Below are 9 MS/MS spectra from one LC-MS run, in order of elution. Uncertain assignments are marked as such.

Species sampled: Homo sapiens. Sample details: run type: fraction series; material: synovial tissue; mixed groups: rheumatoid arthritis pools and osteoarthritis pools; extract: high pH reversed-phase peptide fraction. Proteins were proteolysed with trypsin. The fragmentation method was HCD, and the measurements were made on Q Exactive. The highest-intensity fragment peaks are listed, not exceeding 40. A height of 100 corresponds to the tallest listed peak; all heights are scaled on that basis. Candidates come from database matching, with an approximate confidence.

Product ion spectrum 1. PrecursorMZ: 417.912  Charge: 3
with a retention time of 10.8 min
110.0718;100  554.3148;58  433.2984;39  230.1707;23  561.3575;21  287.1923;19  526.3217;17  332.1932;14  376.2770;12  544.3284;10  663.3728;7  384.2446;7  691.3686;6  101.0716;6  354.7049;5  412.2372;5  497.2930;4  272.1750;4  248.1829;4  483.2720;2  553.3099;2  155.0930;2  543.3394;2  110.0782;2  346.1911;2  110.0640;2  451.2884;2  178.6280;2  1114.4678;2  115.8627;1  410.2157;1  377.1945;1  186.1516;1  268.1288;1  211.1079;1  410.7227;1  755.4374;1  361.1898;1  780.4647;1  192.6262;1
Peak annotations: 101.0716 imm(Q), 110.0718 imm(H), 211.1079 PP[+15.9949] internal, 230.1707 tag ion, 268.1288 PP[+15.9949]G internal, 287.1923 b1, 346.1911 b5²⁺, 376.2770 y1, 384.2446 b2, 410.2157 b6²⁺, 412.2372 p-NH3³⁺, 433.2984 y2, 483.2720 y7²⁺, 497.2930 b3, 526.3217 a4, 544.3284 y3-NH3, 554.3148 b4, 561.3575 y3, 691.3686 b5, 755.4374 y5
ID: [+229.1629]-GPP[+15.9949]GHQGK[+229.1629] (highly likely, 90%)
Mods: a TMT 6/10/11-plex tag on the N-terminus, oxidation on P3 and a TMT 6/10/11-plex tag on K8
Backbone bonds with an ion: 7 of 7
Species: Homo sapiens

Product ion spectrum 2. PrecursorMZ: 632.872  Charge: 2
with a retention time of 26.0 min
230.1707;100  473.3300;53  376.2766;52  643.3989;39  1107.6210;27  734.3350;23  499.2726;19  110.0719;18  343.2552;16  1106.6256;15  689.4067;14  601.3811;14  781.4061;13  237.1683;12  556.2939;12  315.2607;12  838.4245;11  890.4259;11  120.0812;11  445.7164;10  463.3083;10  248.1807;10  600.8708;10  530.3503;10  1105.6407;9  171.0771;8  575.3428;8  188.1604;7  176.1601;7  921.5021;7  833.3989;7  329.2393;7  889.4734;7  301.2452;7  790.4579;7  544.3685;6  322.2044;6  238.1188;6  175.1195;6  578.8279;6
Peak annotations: 230.1707 tag ion, 315.2607 a1, 343.2552 b1, 376.2766 y1, 463.3083 y2, 575.3428 b3, 689.4067 y4, 790.4579 y5, 921.5021 y6
ID: [+229.1629]-LMTPESK[+229.1629] isolated at M+1 (highly likely, 90%)
Mods: a TMT 6/10/11-plex tag on the N-terminus and a TMT 6/10/11-plex tag on K7
Backbone bonds with an ion: 5 of 6
Species: Homo sapiens

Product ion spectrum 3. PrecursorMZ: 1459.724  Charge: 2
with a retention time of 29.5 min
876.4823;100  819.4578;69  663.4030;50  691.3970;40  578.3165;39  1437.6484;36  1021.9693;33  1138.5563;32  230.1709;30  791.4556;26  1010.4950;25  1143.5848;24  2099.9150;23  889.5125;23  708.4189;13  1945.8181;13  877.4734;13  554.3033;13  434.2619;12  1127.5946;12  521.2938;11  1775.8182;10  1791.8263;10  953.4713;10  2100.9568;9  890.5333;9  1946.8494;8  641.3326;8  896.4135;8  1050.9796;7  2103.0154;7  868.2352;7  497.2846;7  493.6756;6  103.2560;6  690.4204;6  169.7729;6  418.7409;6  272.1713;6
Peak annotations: 230.1709 tag ion, 272.1713 y2, 434.2619 b2, 497.2846 y5, 521.2938 b3, 554.3033 y6, 578.3165 b4, 641.3326 y7, 663.4030 a5, 691.3970 b5, 791.4556 a6, 819.4578 b6, 876.4823 b7, 896.4135 y20²⁺, 953.4713 y11, 1010.4950 y12, 1021.9693 y23²⁺, 1127.5946 b10, 1138.5563 y13, 1437.6484 y16, 1791.8263 y20
ID: [+229.1629]-GFSGLQGPPGPP[+15.9949]GSP[+15.9949]GEQGPSGASGPAGPR (about even, 50%); or [+229.1629]-GFSGLQGPP[+15.9949]GPPGSP[+15.9949]GEQGPSGASGPAGPR (less likely, 15%)

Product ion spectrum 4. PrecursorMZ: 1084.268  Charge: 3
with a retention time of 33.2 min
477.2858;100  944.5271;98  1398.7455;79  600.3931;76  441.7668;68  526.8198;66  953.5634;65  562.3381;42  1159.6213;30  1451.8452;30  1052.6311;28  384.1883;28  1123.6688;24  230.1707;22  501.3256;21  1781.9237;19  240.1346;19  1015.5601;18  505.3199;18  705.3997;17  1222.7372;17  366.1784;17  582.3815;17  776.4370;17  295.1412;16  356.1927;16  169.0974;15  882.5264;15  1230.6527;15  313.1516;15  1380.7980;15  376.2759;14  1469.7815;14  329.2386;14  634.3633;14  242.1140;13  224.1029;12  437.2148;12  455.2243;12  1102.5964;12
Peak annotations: 230.1707 tag ion, 376.2759 y1, 1123.6688 b10
ID: [+229.1629]-LGAPLSGLQGLPEC[+57.0215]TRC[+57.0215]GHGIVGTIVK[+229.1629] isolated at M+2 (about even, 55%); or [+229.1629]-GVASAVVSDEK[+229.1629]QDESLK[+229.1629]PSEEK[+229.1629] isolated at M+2 (less likely, 15%)

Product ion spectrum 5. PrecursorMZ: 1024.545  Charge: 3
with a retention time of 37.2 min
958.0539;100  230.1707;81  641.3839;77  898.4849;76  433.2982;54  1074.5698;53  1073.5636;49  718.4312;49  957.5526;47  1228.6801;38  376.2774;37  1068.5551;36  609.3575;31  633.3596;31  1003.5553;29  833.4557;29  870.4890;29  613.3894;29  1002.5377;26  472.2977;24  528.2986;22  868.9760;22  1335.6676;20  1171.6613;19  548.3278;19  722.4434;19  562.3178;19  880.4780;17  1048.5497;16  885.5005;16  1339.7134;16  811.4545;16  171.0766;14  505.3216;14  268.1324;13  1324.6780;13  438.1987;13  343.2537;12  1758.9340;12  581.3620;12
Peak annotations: 171.0766 P[+15.9949]G internal, 230.1707 tag ion, 268.1324 P[+15.9949]GP internal, 376.2774 y1, 433.2982 y2, 438.1987 P[+15.9949]GPP[+15.9949]G internal, 528.2986 b4, 548.3278 y3, 613.3894 a5, 641.3839 b5, 718.4312 y5, 811.4545 b7, 833.4557 y6, 868.9760 y16²⁺, 870.4890 a8, 880.4780 b8-H2O, 898.4849 b8, 1002.5377 y19²⁺, 1003.5553 y8, 1068.5551 b10, 1171.6613 y10, 1228.6801 y11, 1335.6676 b13, 1339.7134 y12-NH3
ID: [+229.1629]-GPSGLP[+15.9949]GSP[+15.9949]GPP[+15.9949]GPP[+15.9949]GIQGPAGLDGLDGK[+229.1629] (more likely than not, 65%)

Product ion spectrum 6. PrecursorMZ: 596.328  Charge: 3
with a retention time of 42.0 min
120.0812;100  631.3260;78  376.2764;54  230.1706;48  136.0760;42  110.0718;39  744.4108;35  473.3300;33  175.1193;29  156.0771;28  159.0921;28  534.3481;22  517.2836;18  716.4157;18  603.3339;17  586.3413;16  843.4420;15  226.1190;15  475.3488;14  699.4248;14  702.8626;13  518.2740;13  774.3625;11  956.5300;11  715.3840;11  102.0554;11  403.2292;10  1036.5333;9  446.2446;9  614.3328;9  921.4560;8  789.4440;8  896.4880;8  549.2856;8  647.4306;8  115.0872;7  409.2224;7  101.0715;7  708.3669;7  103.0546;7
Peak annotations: 101.0715 imm(Q), 110.0718 imm(H), 120.0812 imm(F), 156.0771 y1, 230.1706 tag ion, 446.2446 b2, 517.2836 b3, 603.3339 a4, 631.3260 b4, 716.4157 a5, 744.4108 b5, 896.4880 y8
ID: [+229.1629]-DTANLFPQTSLTLH (about even, 55%)

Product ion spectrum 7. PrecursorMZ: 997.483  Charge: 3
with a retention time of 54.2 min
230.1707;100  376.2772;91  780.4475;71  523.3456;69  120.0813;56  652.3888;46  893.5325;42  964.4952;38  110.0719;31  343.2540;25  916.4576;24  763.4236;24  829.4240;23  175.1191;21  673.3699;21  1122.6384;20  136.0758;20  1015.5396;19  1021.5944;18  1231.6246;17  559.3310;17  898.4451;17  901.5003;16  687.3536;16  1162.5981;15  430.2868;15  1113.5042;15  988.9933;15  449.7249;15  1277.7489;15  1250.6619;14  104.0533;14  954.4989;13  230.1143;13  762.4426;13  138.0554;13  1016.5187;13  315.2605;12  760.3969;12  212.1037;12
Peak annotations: 104.0533 imm(M), 120.0813 imm(F), 212.1037 QT-H2O internal, 230.1143 QT internal, 230.1707 tag ion, 376.2772 y1, 430.2868 b2, 523.3456 y2, 559.3310 b3, 652.3888 y3, 673.3699 b5, 762.4426 y4-H2O, 763.4236 y4-NH3, 780.4475 y4, 829.4240 b7-H3PO4, 893.5325 y5, 916.4576 b8-H3PO4, 1021.5944 y6, 1113.5042 b9, 1122.6384 y7, 1162.5981 b10-H3PO4
ID: [+229.1629]-TVEGGSS[+79.9663]SVFSMFDQTQIQEFK[+229.1629] (more likely than not, 70%); or [+229.1629]-TVEGGSSS[+79.9663]VFSMFDQTQIQEFK[+229.1629] (less likely, 25%)
Species: Homo sapiens

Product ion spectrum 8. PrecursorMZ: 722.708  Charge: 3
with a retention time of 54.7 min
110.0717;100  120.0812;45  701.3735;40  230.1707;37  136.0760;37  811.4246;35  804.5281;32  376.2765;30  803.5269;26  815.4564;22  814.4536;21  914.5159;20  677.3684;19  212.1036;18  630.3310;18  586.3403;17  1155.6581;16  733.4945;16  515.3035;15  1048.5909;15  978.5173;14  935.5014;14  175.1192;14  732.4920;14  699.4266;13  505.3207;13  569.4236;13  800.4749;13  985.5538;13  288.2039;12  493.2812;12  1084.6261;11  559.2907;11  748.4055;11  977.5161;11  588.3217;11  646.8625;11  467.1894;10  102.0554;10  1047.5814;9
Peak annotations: 110.0717 imm(H), 230.1707 tag ion, 467.1894 HVDD internal, 515.3035 b3, 586.3403 b4, 646.8625 b11²⁺, 699.4266 b5, 800.4749 b6, 811.4246 b14²⁺, 914.5159 b7, 985.5538 b8, 1084.6261 b9, 1155.6581 b10
ID: [+229.1629]-VADALTNAVAHVDDMPNAL (almost certain, 99%)
Mods: a TMT 6/10/11-plex tag on the N-terminus
Backbone bonds with an ion: 10 of 18
Species: Homo sapiens
Peptide ends: one end was not made by the enzyme

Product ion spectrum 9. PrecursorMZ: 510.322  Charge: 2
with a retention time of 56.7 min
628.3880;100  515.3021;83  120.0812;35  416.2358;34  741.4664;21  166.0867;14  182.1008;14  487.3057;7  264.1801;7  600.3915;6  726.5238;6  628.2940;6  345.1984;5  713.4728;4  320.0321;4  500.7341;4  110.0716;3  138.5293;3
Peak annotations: 120.0812 imm(F), 166.0867 y1, 345.1984 b1, 416.2358 b2, 487.3057 a3, 515.3021 b3, 600.3915 a4, 628.3880 b4, 713.4728 a5, 741.4664 b5
ID: [+229.1629]-DAVLLLF (almost certain, 99%)
Mods: a TMT 6/10/11-plex tag on the N-terminus
Backbone bonds with an ion: 6 of 6
Species: Homo sapiens
Peptide ends: one end was not made by the enzyme